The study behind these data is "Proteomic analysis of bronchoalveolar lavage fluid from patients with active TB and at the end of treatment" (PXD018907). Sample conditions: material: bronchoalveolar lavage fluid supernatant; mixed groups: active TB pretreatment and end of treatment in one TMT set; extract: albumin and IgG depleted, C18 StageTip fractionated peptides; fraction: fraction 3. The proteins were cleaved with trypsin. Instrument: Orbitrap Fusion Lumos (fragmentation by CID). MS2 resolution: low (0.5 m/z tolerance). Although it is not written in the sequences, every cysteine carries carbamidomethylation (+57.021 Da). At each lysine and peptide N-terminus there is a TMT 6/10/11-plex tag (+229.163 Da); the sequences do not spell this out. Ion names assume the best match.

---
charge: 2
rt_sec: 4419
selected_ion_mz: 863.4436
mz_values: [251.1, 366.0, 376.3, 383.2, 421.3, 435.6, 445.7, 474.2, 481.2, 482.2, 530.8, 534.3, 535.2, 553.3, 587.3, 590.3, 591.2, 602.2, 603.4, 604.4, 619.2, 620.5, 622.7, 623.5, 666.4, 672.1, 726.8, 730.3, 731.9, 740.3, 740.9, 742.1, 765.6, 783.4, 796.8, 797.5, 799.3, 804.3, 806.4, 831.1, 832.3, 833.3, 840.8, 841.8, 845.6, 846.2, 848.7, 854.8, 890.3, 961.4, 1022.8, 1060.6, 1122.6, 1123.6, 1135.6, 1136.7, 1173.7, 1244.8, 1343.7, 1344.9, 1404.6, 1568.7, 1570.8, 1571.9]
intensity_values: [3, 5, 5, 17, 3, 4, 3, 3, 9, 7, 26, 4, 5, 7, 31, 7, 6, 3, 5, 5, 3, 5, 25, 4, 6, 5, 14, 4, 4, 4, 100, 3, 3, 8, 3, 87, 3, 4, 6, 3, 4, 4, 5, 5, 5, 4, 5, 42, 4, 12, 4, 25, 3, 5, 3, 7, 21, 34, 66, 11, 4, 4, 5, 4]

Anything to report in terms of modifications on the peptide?
Nope.

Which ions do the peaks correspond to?
y3 at 383.2, b2 at 474.2, y10++ at 534.3, y5 at 553.3, b3 at 602.2, y6 at 666.4, b5 at 730.3, b12++ at 740.9, y7 at 765.6, b13++ at 797.5, precursor-H2O++ at 854.8, b6 at 890.3, b7 at 961.4, b8 at 1060.6, b9 at 1173.7, b10 at 1244.8, b11 at 1343.7, b11 M+1 at 1344.9

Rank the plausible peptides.
  DEQGACAVLAVHLN (99%)

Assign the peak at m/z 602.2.
Peak at m/z 602.2, assigned b3: the first 3 residues (DEQ), charge 1+.